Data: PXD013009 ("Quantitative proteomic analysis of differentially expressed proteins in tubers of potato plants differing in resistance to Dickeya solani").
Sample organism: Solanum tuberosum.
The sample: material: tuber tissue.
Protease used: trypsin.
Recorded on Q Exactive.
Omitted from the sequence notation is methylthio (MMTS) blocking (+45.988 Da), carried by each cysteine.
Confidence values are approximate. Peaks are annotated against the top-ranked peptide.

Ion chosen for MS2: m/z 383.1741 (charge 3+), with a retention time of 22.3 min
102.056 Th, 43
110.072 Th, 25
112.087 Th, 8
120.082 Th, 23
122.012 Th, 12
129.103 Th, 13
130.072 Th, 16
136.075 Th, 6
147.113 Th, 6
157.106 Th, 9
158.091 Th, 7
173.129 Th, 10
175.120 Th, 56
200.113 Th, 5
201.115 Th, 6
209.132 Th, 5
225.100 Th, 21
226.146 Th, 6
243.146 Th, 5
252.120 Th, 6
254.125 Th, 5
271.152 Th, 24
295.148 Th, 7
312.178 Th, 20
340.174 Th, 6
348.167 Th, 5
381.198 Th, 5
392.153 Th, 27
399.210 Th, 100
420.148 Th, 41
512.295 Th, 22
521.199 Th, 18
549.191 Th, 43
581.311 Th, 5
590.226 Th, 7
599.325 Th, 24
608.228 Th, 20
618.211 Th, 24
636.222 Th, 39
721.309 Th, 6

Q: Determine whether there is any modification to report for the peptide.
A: No.

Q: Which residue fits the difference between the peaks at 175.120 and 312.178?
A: The spacing comes out at 137.058. That corresponds to histidine (H), residue mass 137.059.

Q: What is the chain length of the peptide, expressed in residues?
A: 9 amino acid residues.

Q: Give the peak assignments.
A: 102.056 (E immonium) | 110.072 (H immonium) | 112.087 (R-NH3 immonium) | 158.091 (y1-NH3) | 175.120 (y1) | 225.100 (internal SH) | 254.125 (b2-NH3) | 271.152 (b2) | 295.148 (y2-NH3) | 312.178 (y2) | 381.198 (y3-H2O) | 392.153 (a3) | 399.210 (y3) | 420.148 (b3) | 512.295 (y4) | 521.199 (a4) | 549.191 (b4) | 581.311 (y5-H2O) | 599.325 (y5) | 608.228 (a5) | 618.211 (b5-H2O) | 636.222 (b5)

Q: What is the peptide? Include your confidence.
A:
1) RNCESLSHR	secure, 99%

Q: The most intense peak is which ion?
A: It is y3 at m/z 399.210: the last 3 residues (SHR), charge 1+.

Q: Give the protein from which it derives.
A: Defensin P322 (K7WJX9), residues 32 to 40; it is shared, with other genes numbering 3.

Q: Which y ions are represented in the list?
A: y1, y2, y3, y4 and y5.

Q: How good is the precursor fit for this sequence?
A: Error -1.5 ppm vs. calculated m/z 383.1747.